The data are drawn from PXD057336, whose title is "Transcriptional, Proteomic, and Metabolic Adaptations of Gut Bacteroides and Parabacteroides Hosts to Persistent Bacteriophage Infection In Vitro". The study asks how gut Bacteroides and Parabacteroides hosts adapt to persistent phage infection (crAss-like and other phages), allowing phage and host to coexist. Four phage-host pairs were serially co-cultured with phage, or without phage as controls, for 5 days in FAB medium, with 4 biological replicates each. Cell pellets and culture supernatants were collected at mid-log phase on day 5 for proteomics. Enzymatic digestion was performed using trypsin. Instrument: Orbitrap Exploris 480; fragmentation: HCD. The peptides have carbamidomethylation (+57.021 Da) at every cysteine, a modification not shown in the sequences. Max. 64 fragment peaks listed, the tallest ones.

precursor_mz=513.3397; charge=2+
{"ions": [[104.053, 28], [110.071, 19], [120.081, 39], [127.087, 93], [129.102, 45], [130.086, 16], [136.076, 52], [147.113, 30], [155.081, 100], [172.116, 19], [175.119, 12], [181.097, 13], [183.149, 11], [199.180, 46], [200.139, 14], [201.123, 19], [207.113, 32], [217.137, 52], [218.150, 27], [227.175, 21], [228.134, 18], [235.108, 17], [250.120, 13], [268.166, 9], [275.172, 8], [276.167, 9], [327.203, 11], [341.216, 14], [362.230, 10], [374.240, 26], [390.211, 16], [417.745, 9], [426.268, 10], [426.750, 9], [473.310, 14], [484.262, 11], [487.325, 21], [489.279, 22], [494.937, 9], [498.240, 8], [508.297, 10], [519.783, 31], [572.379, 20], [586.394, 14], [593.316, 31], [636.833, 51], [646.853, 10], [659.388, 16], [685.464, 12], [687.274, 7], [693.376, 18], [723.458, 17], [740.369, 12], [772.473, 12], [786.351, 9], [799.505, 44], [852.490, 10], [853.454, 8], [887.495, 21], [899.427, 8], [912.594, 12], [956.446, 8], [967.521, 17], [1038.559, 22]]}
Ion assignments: 129.10 y1-H2O | 130.09 y1-NH3 | 147.11 y1 | 199.18 a2 | 227.18 b2 | 275.17 y2 | 341.22 b3 | 374.24 y3 | 473.31 y4 | 572.38 y5 | 685.46 y6 | 799.51 y7 | 912.59 y8
Candidates:
* ILNIVVVQK (99%)
PTMs: none | Molecular formula: C48H88N12O12 | Backbone bonds with an ion: 8 of 8 | Precursor neutral mass: 1024.665 Da
Probably mixed in: MINYKDLGLVNTR, 3+, precursor 512.94. Ions: 175.12 y1 | 276.17 y2 | 390.21 y3 | 489.28 y4 | 659.39 y6 | 772.47 y7 | 887.50 y8